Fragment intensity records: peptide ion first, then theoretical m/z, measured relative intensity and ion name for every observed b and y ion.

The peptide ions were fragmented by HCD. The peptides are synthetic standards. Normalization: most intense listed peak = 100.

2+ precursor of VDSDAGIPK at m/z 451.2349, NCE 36
peak 147.113 13 = y1, peak 215.103 13 = b2, peak 244.166 100 = y2, peak 357.250 2 = y3, peak 414.271 3 = y4,
peak 485.308 8 = y5, peak 600.335 2 = y6, peak 687.367 6 = y7, peak 802.394 8 = y8

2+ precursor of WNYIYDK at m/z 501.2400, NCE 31
peak 147.113 34 = y1, peak 262.140 54 = y2, peak 301.130 24 = b2, peak 425.203 100 = y3, peak 464.193 9 = b3,
peak 538.287 54 = y4, peak 701.350 75 = y5, peak 815.393 86 = y6, peak 855.367 9 = b6

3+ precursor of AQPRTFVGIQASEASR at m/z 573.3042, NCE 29
peak 175.119 8 = y1, peak 200.103 29 = b2, peak 262.151 6 = y2, peak 275.135 4 = y5^2, peak 333.188 17 = y3,
peak 374.683 2 = y7^2, peak 400.724 1 = b7^2, peak 429.235 7 = b8^2, peak 462.231 11 = y4, peak 485.777 7 = b9^2,
peak 549.263 55 = y5, peak 549.806 4 = b10^2, peak 585.325 3 = b11^2, peak 620.300 78 = y6, peak 701.373 7 = b6,
peak 748.358 58 = y7, peak 759.905 100 = y14^2, peak 800.441 14 = b7, peak 857.463 70 = b8, peak 861.442 2 = y8,
peak 918.464 13 = y9, peak 970.547 35 = b9, peak 1098.605 2 = b10

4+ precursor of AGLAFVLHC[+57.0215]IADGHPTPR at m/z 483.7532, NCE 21
peak 129.066 6 = b2, peak 235.640 2 = y4^2, peak 242.150 16 = b3, peak 313.187 7 = b4, peak 332.680 9 = y6^2,
peak 420.868 2 = y11^3, peak 458.563 8 = y12^3, peak 460.255 1 = b5, peak 470.272 10 = y4, peak 482.254 1 = y9^2,
peak 491.586 12 = y13^3, peak 540.609 68 = y14^3, peak 559.324 2 = b6, peak 562.269 4 = y10^2, peak 564.288 100 = y15^3,
peak 601.982 25 = y16^3, peak 620.989 45 = y17^3, peak 630.799 8 = y11^2, peak 687.341 4 = y12^2, peak 736.875 2 = y13^2,
peak 810.409 2 = y14^2

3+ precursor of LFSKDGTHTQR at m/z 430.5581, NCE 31
peak 175.119 10 = y1, peak 261.160 13 = b2, peak 271.146 9 = y4^2, peak 303.178 7 = y2, peak 321.670 2 = y5^2,
peak 350.180 8 = y6^2, peak 404.225 22 = y3, peak 407.694 17 = y7^2, peak 471.741 27 = y8^2, peak 515.257 100 = y9^2,
peak 541.284 15 = y4, peak 588.791 49 = y10^2, peak 642.332 4 = y5, peak 699.353 27 = y6, peak 814.380 40 = y7

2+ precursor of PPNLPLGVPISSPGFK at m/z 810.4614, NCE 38
peak 147.113 36 = y1, peak 195.113 16 = b2, peak 294.181 28 = y2, peak 309.156 67 = b3, peak 351.203 20 = y3,
peak 422.240 51 = b4, peak 448.255 100 = y4, peak 535.287 22 = y5, peak 622.320 29 = y6, peak 689.398 14 = b7,
peak 788.466 36 = b8, peak 832.456 73 = y8, peak 988.546 7 = y10, peak 998.603 7 = b10, peak 1198.683 35 = y12

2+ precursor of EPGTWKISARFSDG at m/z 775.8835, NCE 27
peak 583.801 10 = y10^2, peak 634.325 12 = y11^2, peak 652.305 11 = y6, peak 662.836 37 = y12^2, peak 680.854 7 = b12^2,
peak 711.362 100 = y13^2, peak 738.367 23 = b13^2, peak 739.337 73 = y7, peak 812.430 6 = b7, peak 852.421 68 = y8,
peak 980.516 44 = y9, peak 1166.595 27 = y10, peak 1267.643 7 = y11, peak 1324.664 10 = y12

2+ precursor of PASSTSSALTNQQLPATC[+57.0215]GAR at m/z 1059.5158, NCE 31
peak 169.097 8 = b2, peak 175.119 6 = y1, peak 246.156 1 = y2, peak 256.129 13 = b3, peak 303.178 6 = y3,
peak 343.161 6 = b4, peak 444.209 4 = b5, peak 463.208 9 = y4, peak 531.241 4 = b6, peak 564.256 11 = y5,
peak 618.273 3 = b7, peak 635.293 7 = y6, peak 689.310 7 = b8, peak 732.346 100 = y7, peak 802.394 6 = b9,
peak 845.430 23 = y8, peak 903.442 3 = b10, peak 973.488 16 = y9, peak 1017.485 2 = b11, peak 1101.547 12 = y10,
peak 1145.543 3 = b12, peak 1215.590 17 = y11, peak 1273.602 4 = b13, peak 1316.638 31 = y12, peak 1386.686 5 = b14,
peak 1429.722 17 = y13, peak 1500.759 10 = y14, peak 1587.791 9 = y15, peak 1674.823 7 = y16, peak 1775.870 2 = y17,
peak 1862.902 2 = y18, peak 1949.935 1 = y19

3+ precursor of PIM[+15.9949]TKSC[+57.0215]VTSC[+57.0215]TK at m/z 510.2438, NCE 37
peak 147.113 46 = y1, peak 211.144 49 = b2, peak 248.160 38 = y2, peak 337.681 6 = b6^2, peak 358.180 19 = b3,
peak 408.191 37 = y3, peak 417.696 7 = b7^2, peak 459.227 10 = b4, peak 495.223 62 = y4, peak 535.752 31 = y9^2,
peak 586.276 25 = y10^2, peak 596.271 100 = y5, peak 659.794 49 = y11^2, peak 695.339 40 = y6, peak 716.336 25 = y12^2,
peak 855.370 29 = y7, peak 942.402 85 = y8, peak 1070.497 17 = y9, peak 1171.545 16 = y10

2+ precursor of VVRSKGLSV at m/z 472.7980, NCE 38
peak 118.086 38 = y1, peak 199.144 12 = b2, peak 205.118 100 = y2, peak 314.200 13 = b6^2, peak 318.202 3 = y3,
peak 355.245 21 = b3, peak 370.742 16 = b7^2, peak 414.259 20 = b8^2, peak 423.264 46 = y8^2, peak 442.277 6 = b4,
peak 570.372 38 = b5, peak 627.394 83 = b6, peak 740.478 51 = b7, peak 746.452 18 = y7, peak 827.510 15 = b8,
peak 845.520 33 = y8

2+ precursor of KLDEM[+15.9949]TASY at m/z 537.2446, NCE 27
peak 182.081 100 = y1, peak 242.186 1 = b2, peak 269.113 54 = y2, peak 357.213 3 = b3, peak 367.673 3 = b6^2,
peak 446.708 7 = b8^2, peak 486.256 3 = b4, peak 633.291 7 = b5, peak 734.339 16 = b6, peak 805.376 37 = b7,
peak 892.408 43 = b8

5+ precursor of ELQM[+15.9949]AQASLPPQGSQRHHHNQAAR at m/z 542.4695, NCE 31
peak 175.119 1 = y1, peak 348.680 1 = y6^2, peak 485.739 1 = y8^2, peak 509.586 1 = y13^3, peak 518.228 3 = b4,
peak 541.937 26 = y14^3, peak 574.288 100 = y15^3, peak 589.265 3 = b5, peak 611.982 4 = y16^3, peak 640.993 2 = y17^3,
peak 664.672 4 = y18^3, peak 699.846 5 = y12^2, peak 717.324 3 = b6, peak 763.875 3 = y13^2, peak 788.361 2 = b7,
peak 812.402 14 = y14^2, peak 860.928 9 = y15^2, peak 875.393 2 = b8

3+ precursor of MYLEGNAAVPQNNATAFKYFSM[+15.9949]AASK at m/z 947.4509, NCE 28
peak 147.113 3 = y1, peak 234.145 6 = y2, peak 295.111 29 = b2, peak 305.182 3 = y3, peak 408.195 10 = b3,
peak 537.238 5 = b4, peak 610.286 3 = y6, peak 757.355 6 = y7, peak 779.339 3 = b7, peak 850.376 4 = b8,
peak 897.928 4 = y16^2, peak 920.418 9 = y8, peak 946.454 100 = y17^2, peak 949.445 4 = b9, peak 995.988 14 = y18^2,
peak 1031.507 10 = y19^2, peak 1048.513 5 = y9, peak 1067.025 7 = y20^2, peak 1124.047 4 = y21^2, peak 1152.557 5 = y22^2,
peak 1195.582 5 = y10, peak 1217.079 4 = y23^2, peak 1273.621 3 = y24^2, peak 1367.666 6 = y12, peak 1891.901 7 = y17